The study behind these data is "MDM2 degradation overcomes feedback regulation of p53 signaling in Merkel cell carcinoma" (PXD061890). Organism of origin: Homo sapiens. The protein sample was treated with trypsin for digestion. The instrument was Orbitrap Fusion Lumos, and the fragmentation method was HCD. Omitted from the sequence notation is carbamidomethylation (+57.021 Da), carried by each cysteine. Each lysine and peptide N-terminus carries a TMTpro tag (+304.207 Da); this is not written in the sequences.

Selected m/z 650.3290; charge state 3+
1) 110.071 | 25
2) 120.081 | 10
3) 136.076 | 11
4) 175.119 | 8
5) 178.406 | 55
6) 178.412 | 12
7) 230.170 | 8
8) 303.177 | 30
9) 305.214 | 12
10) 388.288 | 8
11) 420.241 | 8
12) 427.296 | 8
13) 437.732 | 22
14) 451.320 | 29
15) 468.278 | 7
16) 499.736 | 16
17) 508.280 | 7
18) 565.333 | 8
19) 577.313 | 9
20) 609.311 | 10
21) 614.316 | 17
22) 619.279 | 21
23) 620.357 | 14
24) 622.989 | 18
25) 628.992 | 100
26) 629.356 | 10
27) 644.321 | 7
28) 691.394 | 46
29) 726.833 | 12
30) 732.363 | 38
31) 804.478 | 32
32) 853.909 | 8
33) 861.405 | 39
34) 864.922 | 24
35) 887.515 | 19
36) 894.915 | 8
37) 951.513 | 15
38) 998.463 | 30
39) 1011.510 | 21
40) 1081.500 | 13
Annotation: imm. H = 110.071; y1 = 175.119; y3 = 303.177; whole tag = 305.214; b1 = 420.241; y9^2+ = 499.736; b8^2+ = 609.311; y6 = 619.279; b3 = 620.357; precursor-CH4SO^3+ = 628.992; precursor-H2O^3+ = 644.321; b4 = 691.394; y7 = 732.363; b5 = 804.478; y8 = 861.405; b6-CH4SO = 887.515; b6 = 951.513; y9 = 998.463; y10-CH4SO = 1081.500
Proposed sequence: DLSALM(+15.99)HELSNDGAR (high, 99%)
Mods: oxidation on M6 | Formula: C74[13C]7H134N22[15N]2O29S | Theoretical neutral mass: 1947.9645 Da | Bonds covered: 10 of 14 | Protein match: BTB/POZ domain-containing protein 10 (BTBD10, Q9BSF8) | Location: 268-282 | Observed mass: 1947.965 Da | Order not shown by the fragments: L2-S3, S10-D12, G13-A14